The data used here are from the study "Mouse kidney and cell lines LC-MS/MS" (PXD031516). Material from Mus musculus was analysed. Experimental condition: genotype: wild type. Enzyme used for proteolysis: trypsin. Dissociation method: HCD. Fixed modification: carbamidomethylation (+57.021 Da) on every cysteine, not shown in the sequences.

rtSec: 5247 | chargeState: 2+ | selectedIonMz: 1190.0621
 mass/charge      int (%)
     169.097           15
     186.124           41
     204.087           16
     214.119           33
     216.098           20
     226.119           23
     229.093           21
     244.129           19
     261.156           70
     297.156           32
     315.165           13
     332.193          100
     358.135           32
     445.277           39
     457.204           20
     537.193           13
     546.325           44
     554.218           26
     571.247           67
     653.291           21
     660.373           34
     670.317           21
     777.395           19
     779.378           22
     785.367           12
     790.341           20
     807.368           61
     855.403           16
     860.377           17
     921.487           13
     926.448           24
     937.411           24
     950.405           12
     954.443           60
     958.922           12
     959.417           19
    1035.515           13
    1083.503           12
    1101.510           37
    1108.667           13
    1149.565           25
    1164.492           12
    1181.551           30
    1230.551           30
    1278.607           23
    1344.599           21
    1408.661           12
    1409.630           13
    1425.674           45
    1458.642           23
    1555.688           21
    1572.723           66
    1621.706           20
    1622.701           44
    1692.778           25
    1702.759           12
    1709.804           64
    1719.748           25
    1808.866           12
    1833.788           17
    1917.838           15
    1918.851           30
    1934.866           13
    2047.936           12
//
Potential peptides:
1. NVNNEVHFFENNNFNTIANK [secure, 99%]
Modifications: none | Chemical formula: C104H151N31O34 | Calculated monoisotopic mass: 2378.1040 Da | Intensity explained: 77% | Cleavages seen: 14 of 19 | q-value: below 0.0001 | From protein: Eukaryotic translation initiation factor 2A (Eif2a, Q8BJW6) | Species: Mus musculus | Observed mass: 2378.110 Da | Residues whose order the peaks leave open: N1-V2, N3-E5, N13-F14, N19-K20
Fragment ions: a2 = 186.124 | b2 = 214.119 | internal NT = 216.098 | internal NN = 229.093 | y2-NH3 = 244.129 | y2 = 261.156 | y3-NH3 = 315.165 | y3 = 332.193 | internal NNE = 358.135 | y4 = 445.277 | internal VNNE = 457.204 | y5 = 546.325 | b5-NH3 = 554.218 | b5 = 571.247 | b6-NH3 = 653.291 | y6 = 660.373 | b6 = 670.317 | a7 = 779.378 | b7-NH3 = 790.341 | b7 = 807.368 | y14²⁺ = 855.403 | b14²⁺ = 860.377 | y8 = 921.487 | a8 = 926.448 | b8-NH3 = 937.411 | b8 = 954.443 | b16-H2O²⁺ = 958.922 | b16-NH3²⁺ = 959.417 | y9 = 1035.515 | y18²⁺ = 1083.503 | b9 = 1101.510 | y10 = 1149.565 | precursor-NH3²⁺ = 1181.551 | b10 = 1230.551 | y11 = 1278.607 | b11 = 1344.599 | y12-NH3 = 1408.661 | y12 = 1425.674 | b12 = 1458.642 | y14-NH3 = 1692.778 | y14 = 1709.804 | b14 = 1719.748 | y15 = 1808.866 | b15 = 1833.788 | b17 = 2047.936